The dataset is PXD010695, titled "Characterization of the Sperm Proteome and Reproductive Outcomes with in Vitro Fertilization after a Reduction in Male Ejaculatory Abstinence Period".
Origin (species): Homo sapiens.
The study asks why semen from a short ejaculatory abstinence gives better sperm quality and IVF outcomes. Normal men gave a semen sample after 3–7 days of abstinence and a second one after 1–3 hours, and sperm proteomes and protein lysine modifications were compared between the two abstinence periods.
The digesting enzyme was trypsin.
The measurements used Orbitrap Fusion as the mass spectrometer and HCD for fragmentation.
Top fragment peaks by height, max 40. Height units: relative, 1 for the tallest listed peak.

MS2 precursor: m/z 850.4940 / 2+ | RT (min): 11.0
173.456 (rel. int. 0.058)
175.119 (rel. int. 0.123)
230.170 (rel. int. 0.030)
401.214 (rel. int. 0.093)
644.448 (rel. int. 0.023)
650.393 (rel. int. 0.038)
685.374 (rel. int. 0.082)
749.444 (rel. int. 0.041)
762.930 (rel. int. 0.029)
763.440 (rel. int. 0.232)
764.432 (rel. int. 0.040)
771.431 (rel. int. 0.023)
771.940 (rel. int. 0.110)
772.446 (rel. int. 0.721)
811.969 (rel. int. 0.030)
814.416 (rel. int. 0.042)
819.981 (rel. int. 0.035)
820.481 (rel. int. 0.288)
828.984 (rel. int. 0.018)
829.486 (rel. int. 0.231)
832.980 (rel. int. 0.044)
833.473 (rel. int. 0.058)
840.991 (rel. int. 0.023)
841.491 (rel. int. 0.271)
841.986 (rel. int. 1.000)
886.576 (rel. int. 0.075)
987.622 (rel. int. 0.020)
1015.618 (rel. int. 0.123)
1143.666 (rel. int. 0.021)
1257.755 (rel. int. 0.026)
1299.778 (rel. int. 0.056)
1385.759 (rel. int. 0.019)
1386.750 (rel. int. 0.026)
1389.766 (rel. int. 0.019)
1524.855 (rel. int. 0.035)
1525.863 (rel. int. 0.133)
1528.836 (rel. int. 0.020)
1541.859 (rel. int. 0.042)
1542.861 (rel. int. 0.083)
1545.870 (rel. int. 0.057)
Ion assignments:
y1: 175.119
whole tag: 230.170
y3: 401.214
b2: 644.448
b7++: 650.393
y5: 685.374
b9++: 763.440
y6: 814.416
parent-H2O++: 841.491
parent-NH3++: 841.986
b4: 886.576
a5: 987.622
b5: 1015.618
b7: 1299.778
b9: 1525.863
Best hit: [TMT6plex]-GK[TMT6plex]LEEQRPER (confident, 99%)
Modified residues: a TMT 6/10/11-plex tag on the N-terminus and a TMT 6/10/11-plex tag on K2
Error: -2.8 ppm
Matched intensity: 53%
Bonds covered: 5 of 9
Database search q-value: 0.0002
Source protein: Translationally-controlled tumor protein (TPT1, P13693)
Species: Homo sapiens
Order not shown by the fragments: G1-K2, L3-E4, Q6-R7, P8-E9